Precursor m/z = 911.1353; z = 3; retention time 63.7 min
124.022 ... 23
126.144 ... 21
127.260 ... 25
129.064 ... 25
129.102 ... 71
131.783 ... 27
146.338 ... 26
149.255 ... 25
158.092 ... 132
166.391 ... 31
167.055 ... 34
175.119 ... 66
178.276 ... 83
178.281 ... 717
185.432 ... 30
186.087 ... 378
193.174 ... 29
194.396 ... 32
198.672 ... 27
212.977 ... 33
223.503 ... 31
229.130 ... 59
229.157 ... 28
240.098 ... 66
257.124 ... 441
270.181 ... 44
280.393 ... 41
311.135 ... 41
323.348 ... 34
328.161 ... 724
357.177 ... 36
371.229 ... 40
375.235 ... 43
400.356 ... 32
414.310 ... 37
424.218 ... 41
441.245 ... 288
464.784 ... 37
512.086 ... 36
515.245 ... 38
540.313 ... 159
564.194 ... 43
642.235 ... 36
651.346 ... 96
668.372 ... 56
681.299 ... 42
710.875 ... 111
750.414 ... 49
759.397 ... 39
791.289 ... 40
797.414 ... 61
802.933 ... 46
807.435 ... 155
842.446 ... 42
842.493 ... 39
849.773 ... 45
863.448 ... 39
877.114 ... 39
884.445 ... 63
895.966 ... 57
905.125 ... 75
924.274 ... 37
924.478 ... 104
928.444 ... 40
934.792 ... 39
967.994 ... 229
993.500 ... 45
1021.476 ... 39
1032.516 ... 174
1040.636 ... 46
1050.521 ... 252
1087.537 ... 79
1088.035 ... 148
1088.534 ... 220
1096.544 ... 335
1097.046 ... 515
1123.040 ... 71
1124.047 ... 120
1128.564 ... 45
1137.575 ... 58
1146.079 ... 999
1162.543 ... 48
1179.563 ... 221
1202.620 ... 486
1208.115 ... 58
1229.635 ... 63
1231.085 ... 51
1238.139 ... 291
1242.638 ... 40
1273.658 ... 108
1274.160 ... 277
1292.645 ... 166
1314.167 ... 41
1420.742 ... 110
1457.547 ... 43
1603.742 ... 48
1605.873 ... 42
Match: NAAAIVQESGADALKLEGGEGVFESIR
Estimated probability: 0.99
Could also be: none in contention
Modified residues: none
Formula: C117H191N33O42
Intensity explained: 75%
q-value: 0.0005
Source protein: 3-methyl-2-oxobutanoate hydroxymethyltransferase (panB, P52996)
Position in protein: 98-124
Species: Bacillus subtilis
Neutral mass: 2730.384 Da
Peak assignments:
158.092 a2
175.119 y1
186.087 b2
229.130 a3
240.098 b3-NH3
257.124 b3
311.135 b4-NH3
328.161 b4
357.177 internal VQE
371.229 internal KLE
375.235 y3
424.218 b5-NH3
441.245 b5
540.313 b6
651.346 y5
668.372 b7
710.875 y13²⁺
750.414 y6
797.414 b8
802.933 y15²⁺
807.435 y7
884.445 b9
895.966 y17²⁺
905.125 prec-H2O³⁺
924.478 y18²⁺
967.994 y19²⁺
993.500 y9
1032.516 y20²⁺
1050.521 y10
1087.537 y21-H2O²⁺
1088.035 y21-NH3²⁺
1088.534 y21-NH3²⁺ 13C
1096.544 y21²⁺
1097.046 y21²⁺ 13C
1137.575 y22-NH3²⁺
1146.079 y22²⁺
1162.543 y11-NH3
1179.563 y11
1202.620 y23²⁺
1229.635 y24-NH3²⁺
1238.139 y24²⁺
1273.658 y25²⁺
1274.160 y25²⁺ 13C
1292.645 y12
1420.742 y13

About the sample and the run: Biological source: Bacillus subtilis subsp. subtilis str. 168. Sample conditions: strain: 168; material: cells, soluble proteome; treatment: in-cell crosslinking with DSSO; extract: crosslinked peptides enriched by cation exchange and size exclusion chromatography. The proteins underwent trypsin digestion. Tandem mass spectra were obtained on Orbitrap Fusion Lumos.